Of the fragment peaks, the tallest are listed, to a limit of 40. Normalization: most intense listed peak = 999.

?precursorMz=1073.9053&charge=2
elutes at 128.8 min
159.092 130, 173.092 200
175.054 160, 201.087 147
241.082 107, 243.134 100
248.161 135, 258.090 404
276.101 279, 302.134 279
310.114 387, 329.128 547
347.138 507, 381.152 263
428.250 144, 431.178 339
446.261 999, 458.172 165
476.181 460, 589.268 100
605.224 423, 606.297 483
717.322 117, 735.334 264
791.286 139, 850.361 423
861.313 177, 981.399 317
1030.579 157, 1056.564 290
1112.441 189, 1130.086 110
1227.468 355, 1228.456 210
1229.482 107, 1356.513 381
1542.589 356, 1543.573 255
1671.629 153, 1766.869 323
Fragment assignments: y2 +TK 248.161, y4 +PT 446.261, y5 +C[+57.0215] 606.297, y6 +E 735.334, y7 +D 850.361, y8 +M 981.399, y9 +M 1112.441, y10 +D 1227.468, y11 +E 1356.513, y12 +W 1542.589, y13 +E 1671.629, b1 +[+43.0058]-M 175.054, b2 +T 276.101, b3 +A 347.138, b4 +E 476.181, b5 +E 605.224, y4-H2O 428.250, y5-NH3 589.268, y6-H2O 717.322, b2-H2O 258.090, b3-H2O 329.128, b4-H2O 458.172, int TA 173.092, int AE 201.087, int TAE 302.134, int TAEE 431.178, imm W 159.092
Rank 1: [+43.0058]-MTAEEWEDMMDEC[+57.0215]PTTK
Assignment confidence: 90%
Modifications: carbamylation on the N-terminus and carbamidomethylation on C13
Elemental formula: C86H131N21O35S4
Monoisotopic mass: 2145.7999 Da
Precursor mass error: -1.8 ppm
Share of listed intensity explained: 76%
Backbone bonds with an ion: 14 of 16
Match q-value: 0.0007
Protein match: EF-hand domain-containing protein (NEMVEDRAFT_v1g184228, A7S0P5)
Observed mass: 2145.796 Da
Order not fixed by the main ion series: P14-T15, T16-K17

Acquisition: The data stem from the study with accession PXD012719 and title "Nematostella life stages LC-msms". Species of origin: Nematostella vectensis. The digest was prepared with trypsin. Fragmentation by HCD; spectra measured on Q Exactive.